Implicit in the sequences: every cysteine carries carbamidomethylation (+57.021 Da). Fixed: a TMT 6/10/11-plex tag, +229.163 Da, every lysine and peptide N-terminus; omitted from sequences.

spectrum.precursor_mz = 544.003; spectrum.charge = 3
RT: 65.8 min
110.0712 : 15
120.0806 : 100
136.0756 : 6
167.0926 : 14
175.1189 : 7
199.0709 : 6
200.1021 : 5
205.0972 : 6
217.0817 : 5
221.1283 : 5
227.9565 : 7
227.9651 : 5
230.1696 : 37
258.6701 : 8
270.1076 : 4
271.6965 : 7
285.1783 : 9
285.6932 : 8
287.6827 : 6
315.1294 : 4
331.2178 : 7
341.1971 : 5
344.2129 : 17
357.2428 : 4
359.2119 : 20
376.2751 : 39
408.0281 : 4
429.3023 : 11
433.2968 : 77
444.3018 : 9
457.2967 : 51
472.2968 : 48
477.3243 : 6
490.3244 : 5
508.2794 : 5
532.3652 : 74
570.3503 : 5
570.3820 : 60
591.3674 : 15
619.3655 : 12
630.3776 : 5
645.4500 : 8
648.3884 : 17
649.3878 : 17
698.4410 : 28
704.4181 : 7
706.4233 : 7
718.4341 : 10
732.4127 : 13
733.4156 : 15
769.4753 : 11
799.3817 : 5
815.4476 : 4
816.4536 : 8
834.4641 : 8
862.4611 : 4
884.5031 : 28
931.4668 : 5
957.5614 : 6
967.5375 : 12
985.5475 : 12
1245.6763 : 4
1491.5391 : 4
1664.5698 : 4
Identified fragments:
199.0709 DT-H2O internal
200.1021 QA internal
217.0817 DT internal
230.1696 whole tag
315.1294 QAD internal
344.2129 b1
376.2751 y1
429.3023 a2
433.2968 y2
457.2967 b2
532.3652 y3
570.3820 b3
645.4500 y4
698.4410 b4
769.4753 b5
884.5031 b6
957.5614 a7
967.5375 b7-H2O
985.5475 b7
Best candidate: NLIQADTIVGK
Assignment confidence: 99%
Could also be: none found
Modifications: only the fixed ones
Formula: C67[13C]8H130N16[15N]2O21
Monoisotopic mass: 1628.9867 Da
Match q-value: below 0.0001
Protein's organism: Drosophila melanogaster

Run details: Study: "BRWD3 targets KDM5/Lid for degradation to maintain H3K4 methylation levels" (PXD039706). The sample originates from Drosophila melanogaster. Sample conditions: material: embryos; time: 18-24 h after egg laying; extract: anti-HA immunoprecipitation; mixed conditions: BRWD3-HA IP and Oregon-R control IP, 3 replicates each. Protease: trypsin. The peptide ions were fragmented by HCD; the mass spectrometer was Orbitrap Fusion.